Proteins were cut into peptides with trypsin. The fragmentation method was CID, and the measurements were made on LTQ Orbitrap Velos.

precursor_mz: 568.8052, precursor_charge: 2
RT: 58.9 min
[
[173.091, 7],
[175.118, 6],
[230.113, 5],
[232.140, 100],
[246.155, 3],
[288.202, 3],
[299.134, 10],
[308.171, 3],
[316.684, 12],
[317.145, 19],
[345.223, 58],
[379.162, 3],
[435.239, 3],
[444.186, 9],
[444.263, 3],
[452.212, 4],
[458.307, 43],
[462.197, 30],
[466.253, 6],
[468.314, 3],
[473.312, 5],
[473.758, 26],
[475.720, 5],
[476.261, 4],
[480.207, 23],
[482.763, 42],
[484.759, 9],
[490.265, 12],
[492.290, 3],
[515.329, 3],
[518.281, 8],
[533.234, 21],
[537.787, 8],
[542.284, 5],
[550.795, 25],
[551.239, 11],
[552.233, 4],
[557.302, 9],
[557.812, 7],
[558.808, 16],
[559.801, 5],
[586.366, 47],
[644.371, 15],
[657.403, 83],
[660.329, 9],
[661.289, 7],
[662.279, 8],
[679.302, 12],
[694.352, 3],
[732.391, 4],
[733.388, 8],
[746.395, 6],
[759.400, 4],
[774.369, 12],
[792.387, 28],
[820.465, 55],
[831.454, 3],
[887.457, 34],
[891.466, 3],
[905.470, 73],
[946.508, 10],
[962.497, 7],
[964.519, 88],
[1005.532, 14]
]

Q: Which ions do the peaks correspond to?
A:
| m/z | ion |
|---|---|
| 175.118 | y1 +R |
| 232.140 | y2 +G |
| 345.223 | y3 +L |
| 458.307 | y4 +I |
| 586.366 | y5 +Q |
| 657.403 | y6 +A |
| 820.465 | y7 +Y |
| 964.519 | y9 +GS |
| 482.763 | y9(2+) |
| 518.281 | y10(2+) +A |
| 173.091 | b2 +TA |
| 230.113 | b3 +G |
| 317.145 | b4 +S |
| 480.207 | b5 +Y |
| 551.239 | b6 +A |
| 679.302 | b7 +Q |
| 792.387 | b8 +I |
| 905.470 | b9 +L |
| 962.497 | b10 +G |
| 946.508 | y9-18 |
| 473.758 | y9-18(2+) |
| 299.134 | b4-18 |
| 462.197 | b5-18 |
| 533.234 | b6-18 |
| 661.289 | b7-18 |
| 662.279 | b7-17 |
| 774.369 | b8-18 |
| 887.457 | b9-18 |
| 452.212 | a5 |
| 559.801 | precursor-18(2+) |
| 379.162 | internal AGSY |

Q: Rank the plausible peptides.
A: {"TAGSYAQILGR": "near certain, 99%"}

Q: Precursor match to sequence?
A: With a calculated m/z of 568.8066, the error comes to -2.4 ppm.

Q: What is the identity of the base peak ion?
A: m/z 232.140 = y2; the last 2 residues (GR), charge 1+.

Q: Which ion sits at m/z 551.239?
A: m/z 551.239 is labelled b6, which refers to the first 6 residues (TAGSYA), charge 1+.

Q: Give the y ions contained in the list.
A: y1, y2, y3, y4, y5, y6, y7, y9 and y10.